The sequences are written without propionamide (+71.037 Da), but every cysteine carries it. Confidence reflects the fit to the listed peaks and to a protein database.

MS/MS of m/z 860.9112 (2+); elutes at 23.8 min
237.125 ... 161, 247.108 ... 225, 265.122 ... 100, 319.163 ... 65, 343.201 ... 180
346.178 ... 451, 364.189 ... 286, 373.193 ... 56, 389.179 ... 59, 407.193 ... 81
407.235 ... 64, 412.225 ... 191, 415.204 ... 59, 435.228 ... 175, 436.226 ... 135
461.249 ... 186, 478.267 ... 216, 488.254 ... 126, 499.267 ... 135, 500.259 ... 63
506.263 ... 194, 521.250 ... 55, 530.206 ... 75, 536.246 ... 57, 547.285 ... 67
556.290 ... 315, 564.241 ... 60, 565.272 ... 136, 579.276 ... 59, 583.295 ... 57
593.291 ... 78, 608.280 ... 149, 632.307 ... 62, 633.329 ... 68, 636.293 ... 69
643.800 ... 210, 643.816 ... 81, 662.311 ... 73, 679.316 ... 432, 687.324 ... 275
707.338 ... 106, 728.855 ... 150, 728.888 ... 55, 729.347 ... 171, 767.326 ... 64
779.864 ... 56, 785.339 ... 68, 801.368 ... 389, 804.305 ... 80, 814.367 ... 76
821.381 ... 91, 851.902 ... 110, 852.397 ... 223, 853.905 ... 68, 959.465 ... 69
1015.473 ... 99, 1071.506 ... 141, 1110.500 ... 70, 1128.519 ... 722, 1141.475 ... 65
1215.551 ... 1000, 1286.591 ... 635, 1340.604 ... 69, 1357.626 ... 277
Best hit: YTVAASGGGGVNMGSHQK
Est. probability: 0.99
Could also be: none in contention
PTMs: none
Molecular formula: C71H113N23O25S
Monoisotopic mass: 1719.7999 Da
Precursor error: +4.6 ppm
Bonds covered: 13 of 17
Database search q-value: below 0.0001
Source protein: Gamma-adducin (ADD3, Q9UEY8)
Position in protein: 346-363
Neutral mass: 1719.808 Da
Specificity: one end was not made by the enzyme
Identified fragments: 1215.551 y13; 1128.519 y12; 1286.591 y14; 346.178 b3-H2O; 679.316 y15^2; 801.368 y7; 556.290 y5; 364.189 b3; 1357.626 y15; 687.324 y6; 247.108 b2-H2O; 852.397 p-NH3^2; 478.267 a5; 643.800 y14^2; 506.263 b5; 412.225 y3; 343.201 int TVAA; 435.228 b4; 237.125 a2; 728.855 y16^2; 608.280 y13^2; 1071.506 y11; 499.267 y4; 488.254 b5-H2O; 851.902 p-H2O^2; 707.338 b8; 265.122 b2; 821.381 b10; 593.291 b6; 1110.500 y12-H2O; 1340.604 y15-NH3; 632.307 b7-H2O; 536.246 y11^2

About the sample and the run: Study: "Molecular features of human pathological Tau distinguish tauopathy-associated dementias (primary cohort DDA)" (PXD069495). The sample under study is from Homo sapiens. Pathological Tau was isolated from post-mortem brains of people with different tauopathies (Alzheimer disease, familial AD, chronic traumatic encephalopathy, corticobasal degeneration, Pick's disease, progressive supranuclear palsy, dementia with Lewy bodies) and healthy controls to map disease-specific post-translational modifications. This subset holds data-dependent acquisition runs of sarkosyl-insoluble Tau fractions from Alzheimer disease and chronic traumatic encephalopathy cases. Sample conditions: material: cerebral cortex; clinical group: Alzheimer disease; extract: sarkosyl-insoluble fraction. Proteins were cut into peptides with trypsin. Acquisition instrument: timsTOF Pro.